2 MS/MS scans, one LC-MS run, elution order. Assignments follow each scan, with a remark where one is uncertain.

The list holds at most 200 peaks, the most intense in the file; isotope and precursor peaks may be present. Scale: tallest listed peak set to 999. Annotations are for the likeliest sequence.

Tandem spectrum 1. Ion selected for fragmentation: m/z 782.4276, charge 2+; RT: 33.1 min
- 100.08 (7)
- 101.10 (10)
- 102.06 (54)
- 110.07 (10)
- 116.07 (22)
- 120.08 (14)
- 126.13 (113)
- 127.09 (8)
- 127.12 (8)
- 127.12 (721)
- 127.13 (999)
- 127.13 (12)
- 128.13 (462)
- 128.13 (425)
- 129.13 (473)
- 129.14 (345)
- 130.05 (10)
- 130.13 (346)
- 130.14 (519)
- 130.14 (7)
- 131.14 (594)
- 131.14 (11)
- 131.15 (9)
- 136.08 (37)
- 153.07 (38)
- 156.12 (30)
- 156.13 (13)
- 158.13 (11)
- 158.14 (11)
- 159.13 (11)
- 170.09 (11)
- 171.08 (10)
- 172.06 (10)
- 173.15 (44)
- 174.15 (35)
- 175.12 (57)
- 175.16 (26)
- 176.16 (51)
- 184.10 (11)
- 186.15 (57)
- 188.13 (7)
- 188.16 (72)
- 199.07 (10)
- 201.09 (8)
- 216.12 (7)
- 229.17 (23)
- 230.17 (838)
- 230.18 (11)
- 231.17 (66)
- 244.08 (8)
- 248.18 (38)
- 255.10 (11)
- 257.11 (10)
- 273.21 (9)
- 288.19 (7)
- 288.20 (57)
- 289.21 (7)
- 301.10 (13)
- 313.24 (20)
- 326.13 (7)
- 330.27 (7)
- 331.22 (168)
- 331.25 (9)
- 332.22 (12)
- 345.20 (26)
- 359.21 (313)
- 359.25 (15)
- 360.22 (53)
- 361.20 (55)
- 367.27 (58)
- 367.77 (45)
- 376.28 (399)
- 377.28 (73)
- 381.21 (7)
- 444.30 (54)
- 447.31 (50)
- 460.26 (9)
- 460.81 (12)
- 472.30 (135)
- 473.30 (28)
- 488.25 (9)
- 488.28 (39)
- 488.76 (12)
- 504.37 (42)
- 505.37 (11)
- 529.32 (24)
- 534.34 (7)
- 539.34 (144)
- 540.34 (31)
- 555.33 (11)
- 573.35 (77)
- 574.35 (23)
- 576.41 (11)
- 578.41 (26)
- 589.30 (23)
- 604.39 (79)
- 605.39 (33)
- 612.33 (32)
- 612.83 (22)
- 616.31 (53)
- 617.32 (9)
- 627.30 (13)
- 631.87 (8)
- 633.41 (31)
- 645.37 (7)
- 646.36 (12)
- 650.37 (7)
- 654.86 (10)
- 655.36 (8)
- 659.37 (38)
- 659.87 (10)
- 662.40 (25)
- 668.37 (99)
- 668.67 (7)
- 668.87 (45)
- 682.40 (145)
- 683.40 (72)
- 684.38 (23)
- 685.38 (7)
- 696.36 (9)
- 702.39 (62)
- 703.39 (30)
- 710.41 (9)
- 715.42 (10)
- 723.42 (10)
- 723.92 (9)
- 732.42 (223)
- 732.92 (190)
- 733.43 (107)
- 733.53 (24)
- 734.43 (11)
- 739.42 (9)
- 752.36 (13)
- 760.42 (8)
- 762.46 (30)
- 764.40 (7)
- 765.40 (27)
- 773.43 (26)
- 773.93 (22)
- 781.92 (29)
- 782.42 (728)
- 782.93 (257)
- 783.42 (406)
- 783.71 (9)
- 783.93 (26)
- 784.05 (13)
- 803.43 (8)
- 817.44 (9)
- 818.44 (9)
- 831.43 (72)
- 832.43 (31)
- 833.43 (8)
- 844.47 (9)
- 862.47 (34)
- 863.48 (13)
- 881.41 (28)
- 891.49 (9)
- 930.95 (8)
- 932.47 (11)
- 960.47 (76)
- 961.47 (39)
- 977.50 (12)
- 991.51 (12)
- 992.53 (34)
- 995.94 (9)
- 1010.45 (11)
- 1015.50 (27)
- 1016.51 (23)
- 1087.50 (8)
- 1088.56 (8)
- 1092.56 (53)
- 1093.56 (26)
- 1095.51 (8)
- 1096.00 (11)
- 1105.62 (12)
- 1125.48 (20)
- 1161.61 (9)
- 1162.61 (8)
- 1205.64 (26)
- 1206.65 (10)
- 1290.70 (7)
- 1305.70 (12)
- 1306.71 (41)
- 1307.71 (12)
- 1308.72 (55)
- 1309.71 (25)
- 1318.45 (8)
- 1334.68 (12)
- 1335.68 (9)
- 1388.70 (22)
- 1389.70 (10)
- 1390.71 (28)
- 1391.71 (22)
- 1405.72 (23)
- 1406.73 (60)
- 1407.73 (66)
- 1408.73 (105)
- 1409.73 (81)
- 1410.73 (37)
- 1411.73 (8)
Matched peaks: 376.28 (y(1)+ +K(+229.16)); 604.39 (y(2)+ +K(+100.02)); 862.47 (y(4)+ +EE); 991.51 (y(5)+ +E); 1092.56 (y(6)+ +T); 1205.64 (y(7)+ +L); 359.21 (b(1)+ +(+229.16)-E); 472.30 (b(2)+ +L); 573.35 (b(3)+ +T); 702.39 (b(4)+ +E); 831.43 (b(5)+ +E); 960.47 (b(6)+ +E); 359.25 (y(1)-NH3+); 715.42 (y(3)-H2O+); 844.47 (y(4)-H2O+); 555.33 (b(3)-H2O+); 684.38 (b(4)-H2O+); 331.22 (a(1)+); 444.30 (a(2)+); 803.43 (a(5)+); 932.47 (a(6)+); 773.43 (parent-H2O++); 102.06 (immonium E); 230.17 (tag ion); 126.13 (reporter ion); 127.12 (reporter ion); 127.12 (reporter ion); 127.13 (reporter ion); 127.13 (reporter ion); 128.13 (reporter ion); 128.13 (reporter ion); 129.13 (reporter ion); 129.14 (reporter ion); 130.13 (reporter ion); 130.14 (reporter ion); 130.14 (reporter ion); 131.14 (reporter ion); 131.14 (reporter ion); 131.15 (reporter ion); 231.17 (tag ion isotope); 332.22 (a(1)+ isotope); 360.22 (b(1)+ isotope); 377.28 (y(1)+ isotope); 473.30 (b(2)+ isotope); 574.35 (b(3)+ isotope); 605.39 (y(2)+ isotope); 685.38 (b(4)-H2O+ isotope); 703.39 (b(4)+ isotope); 773.93 (parent-H2O++ isotope); 832.43 (b(5)+ isotope); 833.43 (b(5)+ 2nd isotope); 863.48 (y(4)+ isotope); 961.47 (b(6)+ isotope); 1093.56 (y(6)+ isotope); 1206.65 (y(7)+ isotope)
Best match: (+229.16)-ELTEEEK(+100.02)K(+229.16), 0.90
Modified residues: a TMT 6/10/11-plex tag on the N-terminus, succinylation on K7 and a TMT 6/10/11-plex tag on K8
Intensity explained: 61%
Bond coverage: 7 of 7
Species: Mus musculus
Precursor neutral mass: 1562.841 Da
Order not shown by the fragments: none

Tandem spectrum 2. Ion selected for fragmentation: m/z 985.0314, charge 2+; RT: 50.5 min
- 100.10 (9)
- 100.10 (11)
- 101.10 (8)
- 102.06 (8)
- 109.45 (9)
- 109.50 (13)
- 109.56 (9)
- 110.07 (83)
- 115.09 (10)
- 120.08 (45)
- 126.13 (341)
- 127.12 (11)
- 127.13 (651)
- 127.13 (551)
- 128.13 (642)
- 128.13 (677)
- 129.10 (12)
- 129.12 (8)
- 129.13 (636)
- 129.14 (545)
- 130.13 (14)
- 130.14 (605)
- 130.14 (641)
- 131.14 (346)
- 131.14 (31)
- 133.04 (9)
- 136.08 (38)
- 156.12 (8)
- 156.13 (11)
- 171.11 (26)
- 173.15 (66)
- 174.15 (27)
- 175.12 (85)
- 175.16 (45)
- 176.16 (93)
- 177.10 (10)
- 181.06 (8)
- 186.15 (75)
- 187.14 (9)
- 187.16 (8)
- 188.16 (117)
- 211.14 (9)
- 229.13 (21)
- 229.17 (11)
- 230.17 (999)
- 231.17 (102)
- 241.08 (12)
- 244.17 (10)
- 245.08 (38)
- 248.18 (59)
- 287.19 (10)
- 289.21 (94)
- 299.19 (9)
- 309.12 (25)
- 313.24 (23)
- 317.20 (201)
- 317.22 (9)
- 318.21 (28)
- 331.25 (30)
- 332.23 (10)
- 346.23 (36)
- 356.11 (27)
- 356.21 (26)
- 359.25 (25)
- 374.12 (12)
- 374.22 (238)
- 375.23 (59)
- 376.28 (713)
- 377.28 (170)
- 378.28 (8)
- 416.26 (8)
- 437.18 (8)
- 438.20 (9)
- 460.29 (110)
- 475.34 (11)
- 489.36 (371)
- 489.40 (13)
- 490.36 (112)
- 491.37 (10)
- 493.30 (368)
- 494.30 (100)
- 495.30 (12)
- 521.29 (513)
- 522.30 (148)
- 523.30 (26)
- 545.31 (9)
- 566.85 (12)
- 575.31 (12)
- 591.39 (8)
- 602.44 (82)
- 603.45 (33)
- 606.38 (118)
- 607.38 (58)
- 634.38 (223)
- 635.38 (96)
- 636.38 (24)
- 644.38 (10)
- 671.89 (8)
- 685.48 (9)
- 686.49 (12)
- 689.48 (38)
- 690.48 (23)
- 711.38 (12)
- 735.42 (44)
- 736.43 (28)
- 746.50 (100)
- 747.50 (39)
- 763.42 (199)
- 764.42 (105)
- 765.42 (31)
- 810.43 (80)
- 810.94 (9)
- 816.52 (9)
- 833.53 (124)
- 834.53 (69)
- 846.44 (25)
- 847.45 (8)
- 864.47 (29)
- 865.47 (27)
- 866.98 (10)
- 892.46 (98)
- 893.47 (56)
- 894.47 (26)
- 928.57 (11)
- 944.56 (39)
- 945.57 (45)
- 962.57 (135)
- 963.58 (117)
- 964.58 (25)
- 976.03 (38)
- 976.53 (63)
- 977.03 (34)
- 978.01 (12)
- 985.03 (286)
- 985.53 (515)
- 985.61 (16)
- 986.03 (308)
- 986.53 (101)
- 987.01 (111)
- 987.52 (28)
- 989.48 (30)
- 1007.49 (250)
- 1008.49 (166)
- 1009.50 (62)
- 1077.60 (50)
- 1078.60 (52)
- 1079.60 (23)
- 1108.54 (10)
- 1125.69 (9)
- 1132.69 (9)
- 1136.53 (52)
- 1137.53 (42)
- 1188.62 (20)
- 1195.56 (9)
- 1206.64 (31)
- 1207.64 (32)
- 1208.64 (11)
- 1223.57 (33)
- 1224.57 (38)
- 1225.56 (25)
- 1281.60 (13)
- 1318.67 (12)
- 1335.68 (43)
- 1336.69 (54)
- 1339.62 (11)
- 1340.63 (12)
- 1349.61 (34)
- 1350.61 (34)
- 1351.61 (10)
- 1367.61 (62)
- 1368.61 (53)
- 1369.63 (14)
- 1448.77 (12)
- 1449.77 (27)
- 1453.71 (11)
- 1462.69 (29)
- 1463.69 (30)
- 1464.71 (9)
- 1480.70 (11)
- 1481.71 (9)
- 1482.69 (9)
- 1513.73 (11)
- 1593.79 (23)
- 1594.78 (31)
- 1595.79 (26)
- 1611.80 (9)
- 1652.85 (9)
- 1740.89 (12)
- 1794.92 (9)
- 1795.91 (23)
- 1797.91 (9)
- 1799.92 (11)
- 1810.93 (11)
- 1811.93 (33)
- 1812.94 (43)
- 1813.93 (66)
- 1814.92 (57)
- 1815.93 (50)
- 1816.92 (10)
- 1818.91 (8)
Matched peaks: 376.28 (y(1)+ +K(+229.16)); 489.36 (y(2)+ +L); 602.44 (y(3)+ +I); 689.48 (y(4)+ +S); 746.50 (y(5)+ +G); 833.53 (y(6)+ +S); 962.57 (y(7)+ +E); 1077.60 (y(8)+ +D); 1206.64 (y(9)+ +E); 1335.68 (y(10)+ +E); 1448.77 (y(11)+ +I); 1652.85 (y(13)+ +GF); 317.20 (b(1)+ +(+229.16)-S); 374.22 (b(2)+ +G); 521.29 (b(3)+ +F); 634.38 (b(4)+ +I); 763.42 (b(5)+ +E); 892.46 (b(6)+ +E); 1007.49 (b(7)+ +D); 1136.53 (b(8)+ +E); 1223.57 (b(9)+ +S); 1367.61 (b(11)+ +GS); 1480.70 (b(12)+ +I); 1593.79 (b(13)+ +L); 359.25 (y(1)-NH3+); 944.56 (y(7)-H2O+); 1188.62 (y(9)-H2O+); 1318.67 (y(10)-NH3+); 356.21 (b(2)-H2O+); 989.48 (b(7)-H2O+); 1349.61 (b(11)-H2O+); 1462.69 (b(12)-H2O+); 289.21 (a(1)+); 346.23 (a(2)+); 493.30 (a(3)+); 606.38 (a(4)+); 735.42 (a(5)+); 864.47 (a(6)+); 1108.54 (a(8)+); 1195.56 (a(9)+); 1339.62 (a(11)+); 976.03 (parent-H2O++); 985.03 (parent++); 245.08 (internal ED); 356.11 (internal EED-H2O); 374.12 (internal EED); 102.06 (immonium E); 120.08 (immonium F); 230.17 (tag ion); 126.13 (reporter ion); 127.12 (reporter ion); 127.13 (reporter ion); 127.13 (reporter ion); 128.13 (reporter ion); 128.13 (reporter ion); 129.12 (reporter ion); 129.13 (reporter ion); 129.14 (reporter ion); 130.13 (reporter ion); 130.14 (reporter ion); 130.14 (reporter ion); 131.14 (reporter ion); 131.14 (reporter ion); 231.17 (tag ion isotope); 318.21 (b(1)+ isotope); 375.23 (b(2)+ isotope); 377.28 (y(1)+ isotope); 378.28 (y(1)+ 2nd isotope); 490.36 (y(2)+ isotope); 491.37 (y(2)+ 2nd isotope); 494.30 (a(3)+ isotope); 495.30 (a(3)+ 2nd isotope); 522.30 (b(3)+ isotope); 523.30 (b(3)+ 2nd isotope); 603.45 (y(3)+ isotope); 607.38 (a(4)+ isotope); 635.38 (b(4)+ isotope); 636.38 (b(4)+ 2nd isotope); 690.48 (y(4)+ isotope); 736.43 (a(5)+ isotope); 747.50 (y(5)+ isotope); 764.42 (b(5)+ isotope); 765.42 (b(5)+ 2nd isotope); 834.53 (y(6)+ isotope); 865.47 (a(6)+ isotope); 893.47 (b(6)+ isotope); 894.47 (b(6)+ 2nd isotope); 945.57 (y(7)-H2O+ isotope); 963.58 (y(7)+ isotope); 964.58 (y(7)+ 2nd isotope); 976.53 (parent-H2O++ isotope); 977.03 (parent-H2O++ 2nd isotope); 985.53 (parent++ isotope); 986.03 (parent++ 2nd isotope); 986.53 (parent++ 3rd isotope); 1008.49 (b(7)+ isotope); 1009.50 (b(7)+ 2nd isotope); 1078.60 (y(8)+ isotope); 1079.60 (y(8)+ 2nd isotope); 1137.53 (b(8)+ isotope); 1207.64 (y(9)+ isotope); 1208.64 (y(9)+ 2nd isotope); 1224.57 (b(9)+ isotope); 1225.56 (b(9)+ 2nd isotope); 1336.69 (y(10)+ isotope); 1340.63 (a(11)+ isotope); 1350.61 (b(11)-H2O+ isotope); 1351.61 (b(11)-H2O+ 2nd isotope); 1368.61 (b(11)+ isotope); 1369.63 (b(11)+ 2nd isotope); 1463.69 (b(12)-H2O+ isotope); 1481.71 (b(12)+ isotope); 1594.78 (b(13)+ isotope); 1595.79 (b(13)+ 2nd isotope)
Best match: (+229.16)-SGFIEEDESGSILK(+229.16), 0.75
Precursor neutral mass: 1968.048 Da

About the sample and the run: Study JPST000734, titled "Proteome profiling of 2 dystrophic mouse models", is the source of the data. Source species: Mus musculus. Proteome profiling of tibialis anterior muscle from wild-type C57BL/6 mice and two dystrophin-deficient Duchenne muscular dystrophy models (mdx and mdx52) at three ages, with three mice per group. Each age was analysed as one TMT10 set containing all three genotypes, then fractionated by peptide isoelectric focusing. Muscle cryosections lysed in SDS, filter-aided digestion with trypsin, TMT10plex labelling, IPG-IEF pH 3.7-4.9 peptide fractionation; nanoLC C18 with DMSO/formic acid gradient, Q Exactive data-dependent top-5 HCD. Sample conditions: strain: C57BL/6 background; material: tibialis anterior muscle; health: mixed: healthy and Duchenne muscular dystrophy models; time: 16 weeks of age; multiplexed genotypes: wild type, mdx, mdx52 (3 mice each); fraction: IEF fraction 19. The digestion used trypsin. Spectra were recorded on Q Exactive using HCD fragmentation.